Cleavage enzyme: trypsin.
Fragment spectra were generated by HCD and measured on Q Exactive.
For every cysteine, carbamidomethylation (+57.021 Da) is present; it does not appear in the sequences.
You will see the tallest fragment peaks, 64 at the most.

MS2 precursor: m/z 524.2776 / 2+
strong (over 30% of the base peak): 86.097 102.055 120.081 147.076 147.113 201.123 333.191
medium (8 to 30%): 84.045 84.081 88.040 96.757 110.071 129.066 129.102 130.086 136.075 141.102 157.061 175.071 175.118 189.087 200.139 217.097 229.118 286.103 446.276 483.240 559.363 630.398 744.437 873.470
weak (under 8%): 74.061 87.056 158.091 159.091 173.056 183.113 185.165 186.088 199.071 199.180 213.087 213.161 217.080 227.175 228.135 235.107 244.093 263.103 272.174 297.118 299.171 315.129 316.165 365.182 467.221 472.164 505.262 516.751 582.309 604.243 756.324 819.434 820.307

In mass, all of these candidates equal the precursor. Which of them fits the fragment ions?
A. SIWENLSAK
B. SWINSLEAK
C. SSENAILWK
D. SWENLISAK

C. Tally of matched b and y ions: 2 for A, 1 for B, 7 for C and 1 for D.

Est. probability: 0.99
Identified fragments:
Imm-E-H2O: 84.05
Imm-K-NH3: 84.08
Imm-L/I: 86.10
Imm-N: 87.06
Imm-E: 102.06
y1-H2O: 129.10
y1-NH3: 130.09
a2: 147.08
y1: 147.11
b2-H2O: 157.06
internal NA-CO: 158.09
Imm-W: 159.09
b2: 175.07
internal NA: 186.09
internal SE-CO: 189.09
internal SE-H2O: 199.07
internal IL-CO: 199.18
internal SE: 217.08
internal IL: 227.18
internal EN: 244.09
b3-H2O: 286.10
internal ENA-H2O: 297.12
internal NAI: 299.17
internal ENA: 315.13
y2-NH3: 316.17
y2: 333.19
y3: 446.28
b5-NH3: 472.16
y4: 559.36
y5: 630.40
y6: 744.44